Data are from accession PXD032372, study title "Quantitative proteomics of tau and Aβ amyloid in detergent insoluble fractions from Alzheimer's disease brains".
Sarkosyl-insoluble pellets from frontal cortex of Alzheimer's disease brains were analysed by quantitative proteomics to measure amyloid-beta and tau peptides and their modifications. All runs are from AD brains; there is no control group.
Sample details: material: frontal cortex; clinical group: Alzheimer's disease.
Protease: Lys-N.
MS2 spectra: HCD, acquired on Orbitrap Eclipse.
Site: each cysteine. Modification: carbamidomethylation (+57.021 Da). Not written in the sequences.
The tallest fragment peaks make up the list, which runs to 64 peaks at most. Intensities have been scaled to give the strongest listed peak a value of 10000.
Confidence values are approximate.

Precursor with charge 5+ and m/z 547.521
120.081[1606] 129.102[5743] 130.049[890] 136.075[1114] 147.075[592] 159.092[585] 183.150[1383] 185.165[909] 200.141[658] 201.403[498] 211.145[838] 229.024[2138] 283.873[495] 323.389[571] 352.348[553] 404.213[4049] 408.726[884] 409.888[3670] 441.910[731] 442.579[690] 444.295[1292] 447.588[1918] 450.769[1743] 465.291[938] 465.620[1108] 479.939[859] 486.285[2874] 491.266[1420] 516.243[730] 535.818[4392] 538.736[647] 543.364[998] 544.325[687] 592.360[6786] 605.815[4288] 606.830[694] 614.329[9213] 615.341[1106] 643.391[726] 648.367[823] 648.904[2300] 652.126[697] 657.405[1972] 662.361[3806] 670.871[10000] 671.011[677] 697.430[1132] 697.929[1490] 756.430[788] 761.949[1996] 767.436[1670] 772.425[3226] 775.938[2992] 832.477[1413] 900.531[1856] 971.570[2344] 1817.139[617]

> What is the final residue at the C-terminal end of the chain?
It is alanine (A).

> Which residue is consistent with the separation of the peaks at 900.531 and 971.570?
The residue mass of alanine (A) is 71.037, which matches the gap of 71.039.

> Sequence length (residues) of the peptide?
A total of 25 residues.

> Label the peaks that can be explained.
- internal-AK, 200.141
- b2-NH3, 211.145
- b11³⁺, 409.888
- y4, 444.295
- b12³⁺, 447.588
- y8²⁺, 450.769
- y13³⁺, 465.291
- b13³⁺, 479.939
- y9²⁺, 486.285
- y10²⁺, 535.818
- y5, 543.364
- y11²⁺, 592.360
- b11-NH3²⁺, 605.815
- b11²⁺, 614.329
- b6, 643.391
- y12²⁺, 648.904
- y6, 657.405
- b12-NH3²⁺, 662.361
- b12²⁺, 670.871
- y13²⁺, 697.430
- y13²⁺ isotope, 697.929
- b14-NH3²⁺, 767.436
- y7, 772.425
- b14²⁺, 775.938
- b15²⁺, 832.477
- y8, 900.531
- y9, 971.570

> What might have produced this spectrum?
KVRTASGQRQDLPILVAKDNVVRVA, 99%

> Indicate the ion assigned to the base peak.
Assignment for m/z 670.871: b12²⁺, i.e. the first 12 residues (KVRTASGQRQDL), charge 2+.

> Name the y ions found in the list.
y4, y5, y6, y7, y8, y9, y10, y11, y12 and y13.

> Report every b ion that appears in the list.
b6, b11, b12, b13, b14 and b15.

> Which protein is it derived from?
Neurocan core protein (NCAN, O14594), residues 80 to 104.